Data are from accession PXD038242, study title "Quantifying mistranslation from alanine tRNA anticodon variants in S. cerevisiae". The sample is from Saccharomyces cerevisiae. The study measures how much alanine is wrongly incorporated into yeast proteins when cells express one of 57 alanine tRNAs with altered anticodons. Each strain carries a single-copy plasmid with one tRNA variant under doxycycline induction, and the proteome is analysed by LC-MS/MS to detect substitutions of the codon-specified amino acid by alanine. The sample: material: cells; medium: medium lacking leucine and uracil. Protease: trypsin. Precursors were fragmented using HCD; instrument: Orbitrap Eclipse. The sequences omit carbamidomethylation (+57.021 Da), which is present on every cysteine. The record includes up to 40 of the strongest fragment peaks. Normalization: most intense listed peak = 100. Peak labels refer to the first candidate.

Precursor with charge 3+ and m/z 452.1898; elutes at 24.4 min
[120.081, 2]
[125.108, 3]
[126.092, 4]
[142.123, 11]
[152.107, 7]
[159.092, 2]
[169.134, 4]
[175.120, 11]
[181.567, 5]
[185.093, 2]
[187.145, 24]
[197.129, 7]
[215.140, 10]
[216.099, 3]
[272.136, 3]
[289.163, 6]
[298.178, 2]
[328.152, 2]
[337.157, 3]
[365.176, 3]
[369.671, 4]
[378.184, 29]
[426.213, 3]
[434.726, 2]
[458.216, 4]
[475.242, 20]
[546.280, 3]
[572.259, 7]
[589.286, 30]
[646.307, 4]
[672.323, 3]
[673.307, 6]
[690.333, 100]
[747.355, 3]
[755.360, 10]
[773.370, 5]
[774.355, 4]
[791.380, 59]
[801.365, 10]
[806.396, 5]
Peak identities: y1 +R = 175.120 | y4 +SFH = 546.280 | y6 +PY = 806.396 | Imm-F = 120.081
Plausible peptides:
* TDGDCPYSFHR (prob. 90%)
Modifications: only the fixed ones | Calculated monoisotopic mass: 1353.5408 Da | Mass error: +5.0 ppm | Bonds covered: 3 of 10 | Protein match: UBX domain-containing protein 7 (UBX7, P38349) | Precursor neutral mass: 1353.548 Da